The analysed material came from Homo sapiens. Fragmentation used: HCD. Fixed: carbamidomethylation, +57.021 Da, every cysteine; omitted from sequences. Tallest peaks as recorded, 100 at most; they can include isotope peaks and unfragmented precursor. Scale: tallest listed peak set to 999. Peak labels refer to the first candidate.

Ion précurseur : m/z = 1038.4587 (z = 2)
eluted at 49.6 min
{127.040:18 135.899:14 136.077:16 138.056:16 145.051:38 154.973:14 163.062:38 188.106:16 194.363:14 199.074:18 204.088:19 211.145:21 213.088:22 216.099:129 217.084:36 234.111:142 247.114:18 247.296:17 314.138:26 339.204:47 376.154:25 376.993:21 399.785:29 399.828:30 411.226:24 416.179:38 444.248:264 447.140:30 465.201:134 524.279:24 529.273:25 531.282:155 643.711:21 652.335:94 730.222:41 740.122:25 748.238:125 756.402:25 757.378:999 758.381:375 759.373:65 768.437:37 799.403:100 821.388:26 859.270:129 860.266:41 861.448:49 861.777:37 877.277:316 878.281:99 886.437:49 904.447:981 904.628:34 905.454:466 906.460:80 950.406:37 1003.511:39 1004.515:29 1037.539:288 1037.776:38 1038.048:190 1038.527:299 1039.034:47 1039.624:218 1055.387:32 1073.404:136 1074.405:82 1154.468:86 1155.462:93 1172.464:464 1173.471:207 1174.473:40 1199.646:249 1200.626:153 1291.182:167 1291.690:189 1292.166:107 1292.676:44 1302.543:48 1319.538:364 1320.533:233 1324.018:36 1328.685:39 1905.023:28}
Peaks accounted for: 234.11 (y2), 444.25 (y4), 531.28 (y5), 757.38 (y7), 904.45 (y8), 1003.51 (y9), 1199.65 (y11), 1328.69 (y12), 447.14 (b4), 748.24 (b7), 877.28 (b8), 1073.40 (b10), 1172.46 (b11), 1319.54 (b12), 216.10 (y2-H2O), 217.08 (y2-NH3), 886.44 (y8-H2O), 730.22 (b7-H2O), 859.27 (b8-H2O), 1055.39 (b10-H2O), 1154.47 (b11-H2O), 211.15 (internal PL), 314.14 (internal PES), 339.20 (internal PLQ), 524.28 (internal PESPL), 652.34 (internal PESPLQ), 758.38 (y7+i), 860.27 (b8-H2O+i), 878.28 (b8+i), 905.45 (y8+i), 906.46 (y8+2i), 1004.52 (y9+i), 1074.41 (b10+i), 1155.46 (b11-H2O+i), 1173.47 (b11+i), 1174.47 (b11+2i), 1320.53 (b12+i)
Proposed peptide: DSEDDGEEPVVFPESPLQS [high, 99%]
Calculated monoisotopic mass: 2074.8855 Da
Mass error: +8.4 ppm
Intensity explained: 70%
Cleavages seen: 9 of 18
Order not fixed by the main ion series: D1-D4, D5-E7, P9-V10, P13-E14, P16-L17, Q18-S19